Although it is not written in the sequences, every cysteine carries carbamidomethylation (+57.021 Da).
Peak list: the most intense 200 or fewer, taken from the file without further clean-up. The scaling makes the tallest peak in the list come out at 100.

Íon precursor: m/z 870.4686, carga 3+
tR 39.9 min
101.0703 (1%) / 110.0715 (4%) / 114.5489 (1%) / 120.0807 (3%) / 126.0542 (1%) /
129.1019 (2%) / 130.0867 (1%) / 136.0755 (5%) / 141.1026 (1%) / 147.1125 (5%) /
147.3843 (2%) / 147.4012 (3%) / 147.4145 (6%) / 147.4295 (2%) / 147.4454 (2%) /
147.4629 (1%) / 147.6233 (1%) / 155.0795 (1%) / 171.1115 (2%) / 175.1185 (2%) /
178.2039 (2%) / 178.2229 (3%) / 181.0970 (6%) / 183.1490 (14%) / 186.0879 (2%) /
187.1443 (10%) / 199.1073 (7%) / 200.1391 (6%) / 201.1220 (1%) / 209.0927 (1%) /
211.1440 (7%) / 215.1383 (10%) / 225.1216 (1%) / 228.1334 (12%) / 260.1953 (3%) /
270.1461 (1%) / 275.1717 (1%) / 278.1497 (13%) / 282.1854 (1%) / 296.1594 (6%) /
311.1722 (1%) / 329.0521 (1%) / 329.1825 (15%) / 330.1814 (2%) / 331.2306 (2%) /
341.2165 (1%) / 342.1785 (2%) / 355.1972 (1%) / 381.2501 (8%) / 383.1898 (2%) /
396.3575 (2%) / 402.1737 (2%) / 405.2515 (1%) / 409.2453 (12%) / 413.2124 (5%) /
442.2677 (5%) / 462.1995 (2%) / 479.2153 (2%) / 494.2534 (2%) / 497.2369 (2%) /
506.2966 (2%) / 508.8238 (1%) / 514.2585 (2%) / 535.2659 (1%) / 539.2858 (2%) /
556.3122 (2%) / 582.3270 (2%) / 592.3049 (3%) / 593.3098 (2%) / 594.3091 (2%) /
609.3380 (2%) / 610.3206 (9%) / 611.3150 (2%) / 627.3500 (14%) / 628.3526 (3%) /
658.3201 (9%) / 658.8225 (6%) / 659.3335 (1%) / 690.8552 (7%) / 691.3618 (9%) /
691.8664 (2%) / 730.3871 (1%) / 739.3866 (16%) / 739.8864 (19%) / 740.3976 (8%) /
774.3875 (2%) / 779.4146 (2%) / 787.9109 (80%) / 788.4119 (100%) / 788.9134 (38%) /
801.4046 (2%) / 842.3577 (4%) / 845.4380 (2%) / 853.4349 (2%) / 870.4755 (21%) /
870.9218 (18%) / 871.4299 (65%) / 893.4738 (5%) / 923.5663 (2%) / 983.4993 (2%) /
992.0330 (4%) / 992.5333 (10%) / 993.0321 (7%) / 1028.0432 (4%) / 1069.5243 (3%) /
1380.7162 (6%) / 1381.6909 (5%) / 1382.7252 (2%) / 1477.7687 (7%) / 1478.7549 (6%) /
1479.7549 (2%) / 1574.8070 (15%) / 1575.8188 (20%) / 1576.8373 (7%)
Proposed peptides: {"TLNLNAPTPIPPPITSHAGQEEALK": "99%"}
PTMs: none
Monoisotopic mass: 2608.3861 Da
Error: -0.8 ppm
Intensity explained: 67%
Bond coverage: 14 of 24
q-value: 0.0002
Identified fragments: y1 +K = 147.1125 | y2 +L = 260.1953 | y3 +A = 331.2306 | y7 = 774.3875 | y8 +A = 845.4380 | y10 +SH = 1069.5243 | y10²⁺ = 535.2659 | y13 +PIT = 1380.7162 | y13²⁺ = 690.8552 | y14 +P = 1477.7687 | y14²⁺ = 739.3866 | y15 +P = 1574.8070 | y15²⁺ = 787.9109 | y19²⁺ = 992.0330 | b2 +TL = 215.1383 | b3 +N = 329.1825 | b4 +L = 442.2677 | b5 +N = 556.3122 | b6 +A = 627.3500 | y1-H2O = 129.1019 | y1-NH3 = 130.0867 | y14-H2O²⁺ = 730.3871 | y15-NH3²⁺ = 779.4146 | y19-NH3²⁺ = 983.4993 | b3-H2O = 311.1722 | b5-NH3 = 539.2858 | b6-H2O = 609.3380 | b6-NH3 = 610.3206 | a2 = 187.1443 | precursor³⁺ = 870.4755 | APT internal = 270.1461 | PTP-H2O internal = 278.1497 | PTP internal = 296.1594 | LNL internal = 341.2165 | NLN internal = 342.1785 | PIPP internal = 405.2515 | PTPI internal = 409.2453 | NLNA internal = 413.2124 | PTPIP internal = 506.2966 | imm(Q) = 101.0703 | imm(H) = 110.0715 | b3 M+1 = 330.1814 | b6-NH3 M+1 = 611.3150 | b6 M+1 = 628.3526 | y13²⁺ M+1 = 691.3618 | y13²⁺ M+2 = 691.8664 | y14²⁺ M+1 = 739.8864 | y14²⁺ M+2 = 740.3976 | y15²⁺ M+1 = 788.4119 | y15²⁺ M+2 = 788.9134 | y19²⁺ M+1 = 992.5333 | y19²⁺ M+2 = 993.0321 | y14 M+1 = 1478.7549 | y14 M+2 = 1479.7549 | y15 M+1 = 1575.8188 | y15 M+2 = 1576.8373

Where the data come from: Synthetic tryptic peptides representing human proteins were made in pools of about 1,000 peptides and measured by LC-MS/MS. Runs differ by peptide pool and by fragmentation method (HCD, CID, ETD, EThCD), to build a spectral library for deep-learning spectrum prediction. Experimental condition: run type: standard; material: synthetic tryptic peptide pool. Spectra from Orbitrap Fusion ETD, fragmentation method HCD. Origin: chemical peptide synthesis.